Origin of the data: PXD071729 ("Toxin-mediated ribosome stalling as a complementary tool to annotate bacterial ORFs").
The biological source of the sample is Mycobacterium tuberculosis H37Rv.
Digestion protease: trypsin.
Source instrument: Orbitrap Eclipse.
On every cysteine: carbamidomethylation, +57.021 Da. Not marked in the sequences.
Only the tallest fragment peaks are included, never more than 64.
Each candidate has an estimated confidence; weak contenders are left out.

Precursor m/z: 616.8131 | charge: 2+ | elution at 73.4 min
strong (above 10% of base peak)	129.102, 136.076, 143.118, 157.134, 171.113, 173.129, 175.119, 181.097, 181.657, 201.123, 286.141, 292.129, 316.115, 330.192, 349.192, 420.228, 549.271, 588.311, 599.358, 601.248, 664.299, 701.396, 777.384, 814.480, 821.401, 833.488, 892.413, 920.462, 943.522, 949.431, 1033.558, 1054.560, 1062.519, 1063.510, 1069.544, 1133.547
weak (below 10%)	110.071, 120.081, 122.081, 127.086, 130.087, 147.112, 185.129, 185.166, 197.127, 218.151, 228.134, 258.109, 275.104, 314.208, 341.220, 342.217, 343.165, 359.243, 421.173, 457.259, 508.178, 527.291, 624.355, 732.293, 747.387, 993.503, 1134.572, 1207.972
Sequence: VAIGDIDEAMAK
Conf.: 0.99
Chemical formula: C52H89N13O19S; Precursor mass error: -0.2 ppm; Explained intensity: 39%; Organism: Mycobacterium tuberculosis
Marked peaks:
m/z 949.431: y9
m/z 171.113: b2
m/z 143.118: a2
m/z 1062.519: y10
m/z 201.123: y2-NH3
m/z 664.299: y6
m/z 129.102: y1-H2O
m/z 420.228: y4
m/z 777.384: y7
m/z 549.271: y5
m/z 1133.547: y11
m/z 349.192: y3
m/z 892.413: y8
m/z 316.115: internal DEA
m/z 286.141: internal IGD
m/z 218.151: y2
m/z 341.220: b4
m/z 130.087: y1-NH3
m/z 147.112: y1